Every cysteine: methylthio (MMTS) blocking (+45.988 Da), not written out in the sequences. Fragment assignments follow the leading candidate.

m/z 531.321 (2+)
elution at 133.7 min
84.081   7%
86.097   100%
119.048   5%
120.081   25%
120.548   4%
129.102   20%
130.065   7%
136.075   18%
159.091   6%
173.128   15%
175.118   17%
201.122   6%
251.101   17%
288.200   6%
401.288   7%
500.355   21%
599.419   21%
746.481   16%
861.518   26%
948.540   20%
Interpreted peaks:
y1 +R 175.118
y2 +I 288.200
y3 +L 401.288
y4 +V 500.355
y5 +V 599.419
y6 +F 746.481
y7 +D 861.518
y8 +S 948.540
b2 +LS 201.122
a2 173.128
immonium L/I 86.097
immonium F 120.081
Assignment: LSDFVVLIR (99%)
Modified residues: none
Calculated monoisotopic mass: 1060.6281 Da
Share of listed intensity explained: 77%
Backbone bonds with an ion: 8 of 8
Organism: Saccharomyces cerevisiae
Precursor neutral mass: 1060.627 Da

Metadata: The sample under study is from Saccharomyces cerevisiae. Protease used: trypsin. The instrument used was Q Exactive.